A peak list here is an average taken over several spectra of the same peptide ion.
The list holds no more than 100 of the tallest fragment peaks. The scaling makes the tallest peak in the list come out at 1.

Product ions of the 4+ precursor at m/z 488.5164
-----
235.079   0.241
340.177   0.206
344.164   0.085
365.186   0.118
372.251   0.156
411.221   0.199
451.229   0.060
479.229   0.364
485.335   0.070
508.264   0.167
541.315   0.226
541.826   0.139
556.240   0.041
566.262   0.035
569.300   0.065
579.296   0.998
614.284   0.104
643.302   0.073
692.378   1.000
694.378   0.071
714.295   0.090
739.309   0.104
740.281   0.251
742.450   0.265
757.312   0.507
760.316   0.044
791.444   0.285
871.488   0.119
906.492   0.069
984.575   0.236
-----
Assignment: NHINYDIPLEAWIKPK, 99%
Mods: none
Monoisotopic mass: 1950.0363 Da
Residues whose order the peaks leave open: N1-I3, Y5-D6, A11-W12, K14-K16
Fragment annotation: 235.08 (b2-NH3), 340.18 (internal PLE), 365.19 (b3), 372.25 (y3), 411.22 (internal PLEA), 451.23 (a4), 479.23 (b4), 485.34 (y4), 541.32 (y9++), 541.83 (y9++ iso1), 739.31 (b6-H2O), 740.28 (b6-NH3), 742.45 (y6), 757.31 (b6), 871.49 (y7), 984.58 (y8)

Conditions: Source organism: Zea mays. Fragmented using CID.